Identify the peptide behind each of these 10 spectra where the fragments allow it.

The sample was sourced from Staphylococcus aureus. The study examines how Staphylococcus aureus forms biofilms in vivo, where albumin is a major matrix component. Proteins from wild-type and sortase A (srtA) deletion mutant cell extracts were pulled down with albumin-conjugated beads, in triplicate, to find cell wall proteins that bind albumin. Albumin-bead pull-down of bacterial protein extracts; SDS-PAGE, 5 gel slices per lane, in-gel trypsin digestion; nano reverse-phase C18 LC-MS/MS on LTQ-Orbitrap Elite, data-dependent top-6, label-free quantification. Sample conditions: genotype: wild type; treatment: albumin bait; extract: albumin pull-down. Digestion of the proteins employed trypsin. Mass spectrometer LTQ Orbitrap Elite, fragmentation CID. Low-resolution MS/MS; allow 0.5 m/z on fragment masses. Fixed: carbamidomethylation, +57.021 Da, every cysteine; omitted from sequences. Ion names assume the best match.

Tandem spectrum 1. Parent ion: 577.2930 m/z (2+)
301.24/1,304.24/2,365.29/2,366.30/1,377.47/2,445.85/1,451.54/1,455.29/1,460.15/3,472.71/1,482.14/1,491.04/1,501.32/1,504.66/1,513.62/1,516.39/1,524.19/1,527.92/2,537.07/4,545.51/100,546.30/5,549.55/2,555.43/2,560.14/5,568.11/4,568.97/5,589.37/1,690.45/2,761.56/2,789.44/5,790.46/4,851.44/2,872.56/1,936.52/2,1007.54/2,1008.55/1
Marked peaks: [(365.29, "y(3)+ +M(+15.99)AK"), (789.44, "b(7)+")]
Proposed sequence: FRGNNTVM(+15.99)AK (prob. 0.90)
Precursor mass error: +0.4 ppm | Explained intensity: 4% | Protein's organism: Staphylococcus aureus

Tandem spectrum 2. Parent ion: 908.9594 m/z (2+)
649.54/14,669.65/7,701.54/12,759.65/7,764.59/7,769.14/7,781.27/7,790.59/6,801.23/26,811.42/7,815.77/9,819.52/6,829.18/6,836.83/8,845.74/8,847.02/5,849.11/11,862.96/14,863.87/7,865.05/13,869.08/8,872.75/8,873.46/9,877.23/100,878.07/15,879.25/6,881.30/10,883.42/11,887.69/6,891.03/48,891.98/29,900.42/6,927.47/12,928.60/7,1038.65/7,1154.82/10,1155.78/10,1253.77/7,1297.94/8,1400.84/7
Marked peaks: [(649.54, "y(5)+"), (764.59, "y(6)+ +D"), (927.47, "y(7)+ +Y"), (1154.82, "y(9)+ +VQ"), (1253.77, "y(10)+ +V"), (801.23, "y(13)++ +SIM(+15.99)"), (1038.65, "y(8)-NH3+"), (873.46, "b(8)-NH3+"), (928.60, "y(7)+ iso1"), (1155.78, "y(9)+ iso1")]
Proposed sequence: TDSIM(+15.99)VVQYDFINKK (prob. 0.99)
Precursor mass error: -1.9 ppm | Explained intensity: 22% | Protein's organism: Staphylococcus aureus

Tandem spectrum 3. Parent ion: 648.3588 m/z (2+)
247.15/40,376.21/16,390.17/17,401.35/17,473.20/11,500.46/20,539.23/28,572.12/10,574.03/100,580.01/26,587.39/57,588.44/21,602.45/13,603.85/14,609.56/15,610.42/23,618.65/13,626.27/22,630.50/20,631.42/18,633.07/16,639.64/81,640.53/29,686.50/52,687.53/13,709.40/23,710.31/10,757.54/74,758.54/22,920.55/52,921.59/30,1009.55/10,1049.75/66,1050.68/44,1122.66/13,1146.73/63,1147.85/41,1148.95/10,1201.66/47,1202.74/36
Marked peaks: [(709.40, "y(6)+"), (500.46, "b(4)+"), (587.39, "b(5)+ +S"), (639.64, "parent-H2O++"), (588.44, "b(5)+ iso1"), (710.31, "y(6)+ iso1")]
Proposed sequence: EEIKSNGLHLR (prob. 0.80) / none of these (prob. 0.20)

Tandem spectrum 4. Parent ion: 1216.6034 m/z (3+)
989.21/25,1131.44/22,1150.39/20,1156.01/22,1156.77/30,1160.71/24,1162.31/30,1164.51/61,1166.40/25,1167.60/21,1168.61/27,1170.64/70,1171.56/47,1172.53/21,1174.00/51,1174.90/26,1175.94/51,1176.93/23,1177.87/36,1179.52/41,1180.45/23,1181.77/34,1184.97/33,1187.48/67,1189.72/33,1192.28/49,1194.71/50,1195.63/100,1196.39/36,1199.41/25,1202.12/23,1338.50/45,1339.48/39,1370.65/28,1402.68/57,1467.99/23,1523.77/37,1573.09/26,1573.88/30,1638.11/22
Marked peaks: [(1170.64, "y(10)+"), (989.21, "y(17)++"), (1131.44, "y(20)++ +AIT"), (1195.63, "y(21)++ +Q"), (1338.50, "y(24)++ +GLD"), (1402.68, "y(26)++ +GA"), (1573.09, "y(29)++ +VLE"), (1166.40, "b(22)-H2O++"), (1171.56, "y(10)+ iso1")]
Proposed sequence: M(+15.99)VKEVLEGAGLDQAITYSLVSKEDATAFSM(+15.99)QQR (prob. 0.90)
Precursor mass error: +0.7 ppm | Explained intensity: 29%

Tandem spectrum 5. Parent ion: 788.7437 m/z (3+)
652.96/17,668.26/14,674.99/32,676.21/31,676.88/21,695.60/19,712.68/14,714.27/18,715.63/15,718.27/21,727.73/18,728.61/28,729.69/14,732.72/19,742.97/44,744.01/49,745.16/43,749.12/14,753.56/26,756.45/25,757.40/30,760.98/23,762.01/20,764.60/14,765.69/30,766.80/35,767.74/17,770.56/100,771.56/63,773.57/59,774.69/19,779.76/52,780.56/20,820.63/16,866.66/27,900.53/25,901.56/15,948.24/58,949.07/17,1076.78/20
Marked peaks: [(728.61, "y(6)+"), (900.53, "y(8)+ +AT"), (773.57, "y(13)++"), (866.66, "y(15)++ +AD"), (948.24, "y(16)++ +Y"), (1076.78, "y(18)++ +EK"), (729.69, "y(6)+ iso1"), (901.56, "y(8)+ iso1")]
Proposed sequence: VLEKYADECKDIATVEQKPK (prob. 0.90)
Precursor mass error: +2.1 ppm | Explained intensity: 21% | Protein's organism: Staphylococcus aureus

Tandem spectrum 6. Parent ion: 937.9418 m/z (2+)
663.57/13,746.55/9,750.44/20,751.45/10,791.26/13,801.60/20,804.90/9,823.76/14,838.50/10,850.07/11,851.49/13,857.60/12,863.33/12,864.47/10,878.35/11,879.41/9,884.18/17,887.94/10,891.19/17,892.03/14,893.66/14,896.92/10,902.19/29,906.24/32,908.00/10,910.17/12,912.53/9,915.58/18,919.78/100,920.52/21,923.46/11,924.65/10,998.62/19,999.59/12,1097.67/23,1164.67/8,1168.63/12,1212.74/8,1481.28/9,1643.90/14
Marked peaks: [(663.57, "y(6)+"), (851.49, "y(8)+ +TS"), (998.62, "y(9)+ +M(+15.99)"), (1097.67, "y(10)+ +V"), (1168.63, "y(11)+ +A"), (1212.74, "b(12)+"), (1643.90, "b(16)+"), (750.44, "y(7)+ or a(8)+"), (999.59, "y(9)+ iso1")]
Proposed sequence: SGITSNM(+15.99)AVM(+15.99)TSQGFVGR (prob. 0.90)
Precursor mass error: +1.5 ppm | Explained intensity: 21%

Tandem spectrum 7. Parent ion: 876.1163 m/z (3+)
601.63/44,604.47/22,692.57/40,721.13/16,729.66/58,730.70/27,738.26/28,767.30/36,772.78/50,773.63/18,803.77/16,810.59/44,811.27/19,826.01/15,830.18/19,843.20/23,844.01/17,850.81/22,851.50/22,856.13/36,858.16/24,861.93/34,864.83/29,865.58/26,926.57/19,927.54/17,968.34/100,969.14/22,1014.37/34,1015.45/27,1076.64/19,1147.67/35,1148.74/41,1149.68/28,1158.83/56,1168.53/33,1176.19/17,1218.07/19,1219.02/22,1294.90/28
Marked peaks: [(692.57, "y(6)+"), (850.81, "y(14)++"), (843.20, "y(21)+++"), (926.57, "b(8)+"), (1168.53, "b(10)+ +IE"), (968.34, "b(16)++"), (1176.19, "b(20)++")]
Proposed sequence: VNVERAQEIEQETRHDVVAFTR (prob. 0.90)
Precursor mass error: +0.4 ppm | Explained intensity: 21% | Protein's organism: Staphylococcus aureus

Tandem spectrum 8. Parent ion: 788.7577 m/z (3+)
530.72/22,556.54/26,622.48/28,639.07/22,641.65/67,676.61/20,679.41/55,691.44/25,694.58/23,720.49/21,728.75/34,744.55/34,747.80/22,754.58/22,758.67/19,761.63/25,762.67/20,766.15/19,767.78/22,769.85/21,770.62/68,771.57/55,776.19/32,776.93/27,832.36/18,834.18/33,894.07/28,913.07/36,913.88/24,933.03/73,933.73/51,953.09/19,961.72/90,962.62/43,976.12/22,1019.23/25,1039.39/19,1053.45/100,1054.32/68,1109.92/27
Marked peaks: [(758.67, "y(6)+"), (834.18, "y(14)++"), (556.54, "y(14)+++"), (933.03, "y(16)++ +PT"), (622.48, "y(16)+++"), (961.72, "y(17)++ +G"), (641.65, "y(17)+++"), (679.41, "y(18)+++ +L"), (747.80, "b(14)++"), (1109.92, "b(20)++"), (1053.45, "y(19)++ or b(19)++")]
Proposed sequence: (-17.03)-QFALGPTHEELVTSIVRNELK (prob. 0.90)
Precursor mass error: +1.2 ppm | Explained intensity: 38% | Protein's organism: Staphylococcus aureus

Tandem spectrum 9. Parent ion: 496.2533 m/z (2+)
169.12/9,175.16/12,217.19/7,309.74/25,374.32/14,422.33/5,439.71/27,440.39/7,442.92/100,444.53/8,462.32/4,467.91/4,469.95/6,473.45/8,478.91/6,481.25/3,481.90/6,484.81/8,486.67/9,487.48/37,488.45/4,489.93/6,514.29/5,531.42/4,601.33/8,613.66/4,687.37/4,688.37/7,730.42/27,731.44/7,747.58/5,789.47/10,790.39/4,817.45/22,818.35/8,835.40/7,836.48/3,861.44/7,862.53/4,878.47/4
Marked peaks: [(175.16, "y(1)+ +R"), (531.42, "y(4)+ +ARE"), (309.74, "y(5)++ +S"), (747.58, "y(6)+ +E"), (878.47, "y(7)+ +M"), (439.71, "y(7)++"), (374.32, "b(3)+ +IME"), (688.37, "b(6)+ +SAR"), (817.45, "b(7)+ +E"), (601.33, "y(5)-NH3+"), (730.42, "y(6)-NH3+"), (861.44, "y(7)-NH3+"), (217.19, "a(2)+"), (789.47, "a(7)+"), (487.48, "parent-H2O++"), (731.44, "y(6)-NH3+ iso1"), (818.35, "b(7)+ iso1"), (862.53, "y(7)-NH3+ iso1")]
Proposed sequence: IMESARER (prob. 0.99)
Precursor mass error: +0.4 ppm | Explained intensity: 52% | Protein's organism: Staphylococcus aureus

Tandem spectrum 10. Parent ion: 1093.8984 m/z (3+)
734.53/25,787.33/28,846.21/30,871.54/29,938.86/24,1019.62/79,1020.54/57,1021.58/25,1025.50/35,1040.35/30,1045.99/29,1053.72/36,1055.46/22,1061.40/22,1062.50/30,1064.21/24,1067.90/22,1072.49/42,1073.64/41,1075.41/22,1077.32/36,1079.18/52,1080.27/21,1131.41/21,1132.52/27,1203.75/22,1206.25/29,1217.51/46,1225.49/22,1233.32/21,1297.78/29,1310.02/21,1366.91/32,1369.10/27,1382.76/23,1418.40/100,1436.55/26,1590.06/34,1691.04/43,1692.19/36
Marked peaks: [(734.53, "y(6)+"), (1019.62, "y(9)+ +GDI"), (1203.75, "y(11)+ +AI"), (1366.91, "y(12)+ +Y"), (1691.04, "y(15)+ +PNI"), (846.21, "y(15)++"), (1067.90, "y(19)++"), (1369.10, "y(24)++"), (871.54, "b(8)+"), (1590.06, "b(14)+"), (1131.41, "b(20)++"), (1217.51, "b(22)++ +GD"), (1132.52, "y(10)+ or y(20)-H2O++"), (1020.54, "y(9)+ iso1"), (1692.19, "y(15)+ iso1")]
Proposed sequence: KGFIPVNDKFETNVPNIYAIGDIATSHYR (prob. 0.90)
Precursor mass error: +0.3 ppm | Explained intensity: 40% | Protein's organism: Staphylococcus aureus